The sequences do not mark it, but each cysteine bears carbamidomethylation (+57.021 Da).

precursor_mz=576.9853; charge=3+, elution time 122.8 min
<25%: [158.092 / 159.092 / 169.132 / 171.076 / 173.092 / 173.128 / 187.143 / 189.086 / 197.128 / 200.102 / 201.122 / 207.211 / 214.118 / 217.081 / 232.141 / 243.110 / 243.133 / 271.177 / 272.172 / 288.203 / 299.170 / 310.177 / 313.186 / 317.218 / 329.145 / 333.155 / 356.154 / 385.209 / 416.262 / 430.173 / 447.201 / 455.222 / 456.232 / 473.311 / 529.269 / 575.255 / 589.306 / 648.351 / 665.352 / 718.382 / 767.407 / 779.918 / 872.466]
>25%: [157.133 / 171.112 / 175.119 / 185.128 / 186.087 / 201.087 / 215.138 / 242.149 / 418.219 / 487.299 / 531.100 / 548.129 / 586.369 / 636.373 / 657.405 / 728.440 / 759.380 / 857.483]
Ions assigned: a_2 at 157.133 | y_1-NH3 at 158.092 | int(AV) at 171.112 | int(EA-CO) at 173.092 | y_1 at 175.119 | b_2 at 185.128 | int(QG) at 186.087 | int(AQ) at 200.102 | int(EA) at 201.087 | int(IE-CO) at 215.138 | int(LQ) at 242.149 | int(QGG) at 243.110 | int(IE) at 243.133 | y_2-NH3 at 271.177 | y_2 at 288.203 | int(LQG) at 299.170 | b_3 at 313.186 | int(FGQ) at 333.155 | int(IEAA) at 385.209 | y_3 at 416.262 | y_4 at 487.299 | y_5 at 586.369 | y_6 at 657.405 | y_7 at 728.440 | b_8 at 759.380 | y_8 at 857.483 | b_9 at 872.466
Top candidate: ALQGGFGQIEAAVAQIR
How sure: near certain
Chemical formula: C76H125N23O23 | Calculated mass: 1727.9319 Da | Mass error: +1.3 ppm | Matched intensity: 66% | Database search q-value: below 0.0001 | Observed mass: 1727.934 Da | Order not fixed by the main ion series: A1-L2, G4-Q8

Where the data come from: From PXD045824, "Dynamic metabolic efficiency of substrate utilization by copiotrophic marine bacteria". The study covers Alteromonas macleodii and Ruegeria pomeroyi DSS-3. Sample details: strain: DSS-3; material: cells; medium: acetate. The proteins had been digested by trypsin. Instrument used: Orbitrap Fusion.